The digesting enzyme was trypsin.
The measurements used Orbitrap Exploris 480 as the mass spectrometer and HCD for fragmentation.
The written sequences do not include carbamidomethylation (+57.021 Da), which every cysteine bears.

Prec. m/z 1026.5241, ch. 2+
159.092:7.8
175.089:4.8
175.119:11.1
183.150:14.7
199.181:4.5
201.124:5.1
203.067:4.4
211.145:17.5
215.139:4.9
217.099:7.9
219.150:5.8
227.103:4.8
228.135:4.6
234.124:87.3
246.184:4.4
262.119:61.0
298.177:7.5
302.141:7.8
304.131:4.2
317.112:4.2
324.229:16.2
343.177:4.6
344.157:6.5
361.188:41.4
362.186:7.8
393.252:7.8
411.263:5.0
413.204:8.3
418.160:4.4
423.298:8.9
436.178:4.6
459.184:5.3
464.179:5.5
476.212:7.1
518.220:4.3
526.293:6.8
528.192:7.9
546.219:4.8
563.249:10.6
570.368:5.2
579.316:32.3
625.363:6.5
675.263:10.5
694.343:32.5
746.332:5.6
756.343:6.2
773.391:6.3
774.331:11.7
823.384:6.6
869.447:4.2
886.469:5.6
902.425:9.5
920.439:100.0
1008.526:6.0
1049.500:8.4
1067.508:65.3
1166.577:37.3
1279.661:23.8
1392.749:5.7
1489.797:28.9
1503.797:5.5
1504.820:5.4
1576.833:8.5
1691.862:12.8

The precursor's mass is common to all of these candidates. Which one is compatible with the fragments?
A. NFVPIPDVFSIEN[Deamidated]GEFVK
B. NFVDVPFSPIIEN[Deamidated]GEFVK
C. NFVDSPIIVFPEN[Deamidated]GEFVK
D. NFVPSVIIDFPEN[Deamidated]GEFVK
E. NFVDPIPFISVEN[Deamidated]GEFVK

The answer is C. Series b and y, matched ions: 8 for A, 10 for B, 19 for C, 10 for D and 10 for E.

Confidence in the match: high
Ions assigned:
- 246.18: y2
- 393.25: y3
- 579.32: y5
- 694.34: y6
- 823.38: y7
- 920.44: y8
- 1067.51: y9
- 1166.58: y10
- 1279.66: y11
- 1392.75: y12
- 1489.80: y13
- 1576.83: y14
- 1691.86: y15
- 262.12: b2
- 361.19: b3
- 476.21: b4
- 563.25: b5
- 773.39: b7
- 886.47: b8
- 902.43: y8-H2O
- 1049.50: y9-H2O
- 343.18: b3-H2O
- 546.22: b5-NH3
- 869.45: b8-NH3
- 234.12: a2
- 183.15: int. PI-CO
- 203.07: int. DS
- 211.15: int. PI
- 227.10: int. PE
- 298.18: int. SPI
- 324.23: int. PII
- 411.26: int. SPII
- 413.20: int. DSPI
- 423.30: int. PIIV
- 528.19: int. PEN[Deamidated]GE
- 570.37: int. PIIVF
- 675.26: int. PEN[Deamidated]GEF